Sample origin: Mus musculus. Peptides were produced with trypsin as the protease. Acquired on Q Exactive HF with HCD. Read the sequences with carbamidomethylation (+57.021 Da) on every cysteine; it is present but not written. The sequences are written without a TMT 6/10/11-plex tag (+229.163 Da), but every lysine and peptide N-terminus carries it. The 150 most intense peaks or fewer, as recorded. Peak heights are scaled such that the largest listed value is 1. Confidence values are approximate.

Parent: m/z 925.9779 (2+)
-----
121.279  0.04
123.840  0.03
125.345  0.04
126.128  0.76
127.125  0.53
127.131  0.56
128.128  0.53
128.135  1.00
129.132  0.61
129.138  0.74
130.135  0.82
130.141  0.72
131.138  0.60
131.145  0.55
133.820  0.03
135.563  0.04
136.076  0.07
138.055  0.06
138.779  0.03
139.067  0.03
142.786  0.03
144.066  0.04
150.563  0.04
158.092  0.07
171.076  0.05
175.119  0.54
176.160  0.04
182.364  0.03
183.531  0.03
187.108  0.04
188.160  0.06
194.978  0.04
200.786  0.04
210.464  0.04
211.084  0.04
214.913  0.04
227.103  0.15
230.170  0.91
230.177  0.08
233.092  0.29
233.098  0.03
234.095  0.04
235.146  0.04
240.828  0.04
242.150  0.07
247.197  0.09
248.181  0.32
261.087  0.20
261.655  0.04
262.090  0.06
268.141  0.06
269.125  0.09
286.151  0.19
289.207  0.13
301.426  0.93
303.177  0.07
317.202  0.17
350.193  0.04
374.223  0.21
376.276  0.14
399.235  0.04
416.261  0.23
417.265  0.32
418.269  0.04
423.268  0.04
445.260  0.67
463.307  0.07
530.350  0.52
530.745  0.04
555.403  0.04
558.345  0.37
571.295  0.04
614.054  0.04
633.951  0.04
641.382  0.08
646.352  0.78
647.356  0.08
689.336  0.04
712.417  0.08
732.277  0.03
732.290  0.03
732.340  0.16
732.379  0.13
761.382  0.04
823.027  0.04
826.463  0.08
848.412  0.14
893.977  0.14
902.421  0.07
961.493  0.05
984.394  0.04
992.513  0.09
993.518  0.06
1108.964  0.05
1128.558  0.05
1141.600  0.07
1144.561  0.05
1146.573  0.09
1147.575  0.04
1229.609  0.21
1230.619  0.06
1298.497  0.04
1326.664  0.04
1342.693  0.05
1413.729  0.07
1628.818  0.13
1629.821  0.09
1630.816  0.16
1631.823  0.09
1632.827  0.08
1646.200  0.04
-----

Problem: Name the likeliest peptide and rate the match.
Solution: SGAIM[+15.9949]ANLSDTEIQR
Reliability: 0.99

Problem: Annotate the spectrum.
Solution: 128.135 (reporter ion) | 230.170 (tag ion) | 130.135 (reporter ion) | 646.352 (y5) | 126.128 (reporter ion) | 129.138 (reporter ion) | 130.141 (reporter ion) | 445.260 (b3) | 129.132 (reporter ion) | 131.138 (reporter ion) | 127.131 (reporter ion) | 131.145 (reporter ion) | 175.119 (y1) | 128.128 (reporter ion) | 127.125 (reporter ion) | 530.350 (a4) | 558.345 (b4) | 417.265 (a3) | 416.261 (y3) | 374.223 (b2) | 1229.609 (y11-CH4SO) | 286.151 (y2-NH3) | 317.202 (b1) | 893.977 (prec-CH4SO²⁺) | 848.412 (y7) | 289.207 (a1) | 1146.573 (y10) | 641.382 (b5-CH4SO) | 647.356 (y5+i) | 826.463 (b7-CH4SO) | 712.417 (b6-CH4SO) | 1413.729 (y13-CH4SO) | 1141.600 (b10-CH4SO) | 158.092 (y1-NH3) | 242.150 (internal GAI) | 303.177 (y2) | 1230.619 (y11-CH4SO+i) | 961.493 (y8) | 1342.693 (y12-CH4SO) | 1128.558 (y10-H2O) | 418.269 (a3+i) | 1147.575 (y10+i) | 761.382 (y6) | 399.235 (y3-NH3)

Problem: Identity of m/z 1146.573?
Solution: m/z 1146.573 is y10: the last 10 residues (ANLSDTEIQR), charge 1+.